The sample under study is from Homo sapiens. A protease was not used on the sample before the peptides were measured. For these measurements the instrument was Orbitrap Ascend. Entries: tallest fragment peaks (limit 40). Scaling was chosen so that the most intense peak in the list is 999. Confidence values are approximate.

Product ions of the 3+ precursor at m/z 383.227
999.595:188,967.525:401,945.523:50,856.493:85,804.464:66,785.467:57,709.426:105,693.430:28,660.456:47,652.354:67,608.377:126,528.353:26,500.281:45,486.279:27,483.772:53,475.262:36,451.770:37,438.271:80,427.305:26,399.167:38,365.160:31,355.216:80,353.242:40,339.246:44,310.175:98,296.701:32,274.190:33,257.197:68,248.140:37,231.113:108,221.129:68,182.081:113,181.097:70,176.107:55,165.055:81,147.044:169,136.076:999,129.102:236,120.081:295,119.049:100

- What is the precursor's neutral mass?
  Subtract 1.00728 from the m/z and multiply the result by 3: 1146.659 Da.

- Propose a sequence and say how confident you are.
  KKVHVIFNY
Probability: 0.99

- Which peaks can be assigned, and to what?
  imm(F) 120.081, b2^2 129.102, imm(Y) 136.076, y1 182.081, b2 257.197, b5^2 296.701, b6^2 353.242
Probably mixed in: YQFTGIKKY (3+), giving y2 310.175, y3 438.271, y5 608.377, y6 709.426, y7 856.493